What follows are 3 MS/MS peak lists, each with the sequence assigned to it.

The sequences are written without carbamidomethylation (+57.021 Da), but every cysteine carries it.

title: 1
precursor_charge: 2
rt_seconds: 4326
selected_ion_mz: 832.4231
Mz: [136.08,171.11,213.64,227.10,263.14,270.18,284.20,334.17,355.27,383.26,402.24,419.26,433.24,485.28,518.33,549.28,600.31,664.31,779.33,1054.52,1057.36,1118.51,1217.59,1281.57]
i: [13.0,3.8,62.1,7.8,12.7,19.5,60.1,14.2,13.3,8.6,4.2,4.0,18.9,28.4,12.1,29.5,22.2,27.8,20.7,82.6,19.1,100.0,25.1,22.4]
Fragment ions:
402.24: y3
549.28: y4
664.31: y5
779.33: y6
1118.51: y9
1281.57: y10
171.11: b2
284.20: b3
383.26: b4
485.28: y4-CH4SO
600.31: y5-CH4SO
1054.52: y9-CH4SO
355.27: a4
227.10: int(PE)
263.14: int(VY)
270.18: int(GIV)
433.24: int(GIVY)
136.08: imm. Y
Assignment: LGIVYPELN(deam)DM(ox)QVR
P(correct): 99%
Cleavages seen: 8 of 13
Order taken from the database: L1-G2, P6-L8, Q12-R14

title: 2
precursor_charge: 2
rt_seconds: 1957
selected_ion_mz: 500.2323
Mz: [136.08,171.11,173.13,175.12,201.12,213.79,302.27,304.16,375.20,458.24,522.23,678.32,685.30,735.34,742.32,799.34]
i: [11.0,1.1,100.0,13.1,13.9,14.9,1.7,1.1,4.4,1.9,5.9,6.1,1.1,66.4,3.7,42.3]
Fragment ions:
175.12: y1
304.16: y2
375.20: y3
522.23: y4
685.30: y5
742.32: y6
799.34: y7
201.12: b2
458.24: y4-CH4SO
678.32: y6-CH4SO
735.34: y7-CH4SO
173.13: a2
171.11: int(LG)
136.08: imm. Y
Assignment: SLGGYM(ox)AER
P(correct): 99%
Cleavages seen: 7 of 8
Peptide ends: one end was not made by the enzyme
Order taken from the database: S1-L2

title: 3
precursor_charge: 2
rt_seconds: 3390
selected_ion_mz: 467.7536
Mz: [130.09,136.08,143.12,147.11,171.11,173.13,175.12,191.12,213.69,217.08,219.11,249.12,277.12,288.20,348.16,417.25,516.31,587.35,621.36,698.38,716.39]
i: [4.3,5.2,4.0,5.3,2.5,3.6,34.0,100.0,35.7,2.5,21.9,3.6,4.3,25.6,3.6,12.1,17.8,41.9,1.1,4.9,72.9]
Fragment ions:
175.12: y1
288.20: y2
417.25: y3
516.31: y4
587.35: y5
716.39: y6
219.11: b2
348.16: b3
698.38: y6-H2O
191.12: a2
143.12: int(AV-CO)
171.11: int(AV)
249.12: int(FE-CO)
277.12: int(FE)
Assignment: AFEAVELR
P(correct): 99%
Cleavages seen: 6 of 7
Peptide ends: one end was not made by the enzyme
Order taken from the database: A1-F2

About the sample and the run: For digestion, trypsin was used. Acquisition instrument: Q Exactive.